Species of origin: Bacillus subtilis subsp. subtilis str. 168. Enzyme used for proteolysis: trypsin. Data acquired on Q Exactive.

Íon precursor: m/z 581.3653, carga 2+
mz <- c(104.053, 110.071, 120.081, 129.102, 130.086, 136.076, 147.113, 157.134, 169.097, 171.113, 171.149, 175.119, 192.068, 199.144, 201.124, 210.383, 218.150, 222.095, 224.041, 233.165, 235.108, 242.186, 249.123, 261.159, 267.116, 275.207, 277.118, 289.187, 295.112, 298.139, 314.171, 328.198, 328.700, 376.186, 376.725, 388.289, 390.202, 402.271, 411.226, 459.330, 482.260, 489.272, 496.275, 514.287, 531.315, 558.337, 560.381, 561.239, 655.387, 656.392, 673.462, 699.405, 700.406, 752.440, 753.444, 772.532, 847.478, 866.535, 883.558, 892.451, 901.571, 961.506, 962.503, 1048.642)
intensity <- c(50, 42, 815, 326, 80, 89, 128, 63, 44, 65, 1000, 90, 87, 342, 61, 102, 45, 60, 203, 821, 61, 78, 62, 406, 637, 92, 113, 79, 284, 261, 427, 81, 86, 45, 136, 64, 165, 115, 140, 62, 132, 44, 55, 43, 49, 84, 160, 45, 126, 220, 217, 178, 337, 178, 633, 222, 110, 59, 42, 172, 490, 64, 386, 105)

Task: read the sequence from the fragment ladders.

The precursor has m/z 581.3653 and charge 2+, which gives a neutral mass of 1160.716 Da.

The y series goes from the C-terminus, and its starting value is water plus a proton (19.018):
y1 147.113: +128.095 = K
y2 275.207: +128.094 = K
y3 388.289: +113.082 = L/I
y4 459.330: +71.041 = A
y5 560.381: +101.051 = T
y6 673.462: +113.081 = L/I
y7 772.532: +99.070 = V
y8 901.571: +129.039 = E
y9 1048.642: +147.071 = F
Delta (MH+ - last y): 113.08 = L/I

The b-ion series, read from the N-terminus, with a start of 1.007 (one proton):
b2 261.159: +260.152 = a gap (could be F + L/I, in either order)
b3 390.202: +129.043 = E
b4 489.272: +99.070 = V

The match is LFEVITALKK (calculated mass 1160.717 Da). These steps cannot tell L from I.

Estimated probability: 99%
Fragment assignments: immonium F at 120.081; y1-H2O at 129.102; y1-NH3 at 130.086; y1 at 147.113; a2 at 233.165; b2 at 261.159; y2 at 275.207; internal FEV at 376.186; y3 at 388.289; b3 at 390.202; y4 at 459.330; b4 at 489.272; y5 at 560.381; y6 at 673.462; y7 at 772.532; y8-H2O at 883.558; y8 at 901.571; y9 at 1048.642